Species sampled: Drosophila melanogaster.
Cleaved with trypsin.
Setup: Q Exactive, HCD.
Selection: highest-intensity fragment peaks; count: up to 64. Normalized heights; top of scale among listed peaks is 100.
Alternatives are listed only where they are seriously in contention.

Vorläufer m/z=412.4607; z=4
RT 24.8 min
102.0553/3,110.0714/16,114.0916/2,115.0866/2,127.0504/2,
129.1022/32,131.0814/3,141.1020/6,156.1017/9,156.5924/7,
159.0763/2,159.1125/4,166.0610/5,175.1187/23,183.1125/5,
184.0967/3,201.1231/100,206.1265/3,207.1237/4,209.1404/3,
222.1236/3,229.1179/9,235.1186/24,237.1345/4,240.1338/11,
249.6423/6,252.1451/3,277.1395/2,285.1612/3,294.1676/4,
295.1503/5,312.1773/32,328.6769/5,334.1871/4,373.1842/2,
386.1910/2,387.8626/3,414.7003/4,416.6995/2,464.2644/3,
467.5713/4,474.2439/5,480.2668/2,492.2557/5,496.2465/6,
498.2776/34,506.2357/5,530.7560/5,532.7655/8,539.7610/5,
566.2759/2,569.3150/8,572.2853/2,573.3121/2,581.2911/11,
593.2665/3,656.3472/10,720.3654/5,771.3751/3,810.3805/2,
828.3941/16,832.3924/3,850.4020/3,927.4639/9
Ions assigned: 175.1187 (y1 +R), 312.1773 (y2 +H), 156.5924 (y2^2), 206.1265 (y3^2 +V), 498.2776 (y4 +S), 249.6423 (y4^2), 569.3150 (y5 +A), 285.1612 (y5^2), 656.3472 (y6 +S), 328.6769 (y6^2), 771.3751 (y7 +D), 386.1910 (y7^2), 828.3941 (y8 +G), 414.7003 (y8^2), 927.4639 (y9 +V), 532.7655 (y10^2 +H), 581.2911 (y11^2 +P), 387.8626 (y11^3), 229.1179 (b2 +DI), 720.3654 (b6), 496.2465 (b9^2 +VGD), 539.7610 (b10^2 +S), 294.1676 (y2-18), 295.1503 (y2-17), 480.2668 (y4-18), 810.3805 (y8-18), 572.2853 (y11-18^2), 235.1186 (b4-17^2), 566.2759 (b5-17), 530.7560 (b10-18^2), 201.1231 (a2), 131.0814 (SA-28 internal), 159.0763 (SA internal), 209.1404 (HV-28 internal), 237.1345 (HV internal), 334.1871 (PHV internal), 492.2557 (EKPH internal), 506.2357 (PHVGD internal), 593.2665 (PHVGDS internal), 102.0553 (immonium E), 110.0714 (immonium H)
Peptide call: DIEKPHVGDSASVHR, confident
Elemental formula: C69H111N23O24 | Cleavages seen: 12 of 14 | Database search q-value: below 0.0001 | Neutral mass: 1645.814 Da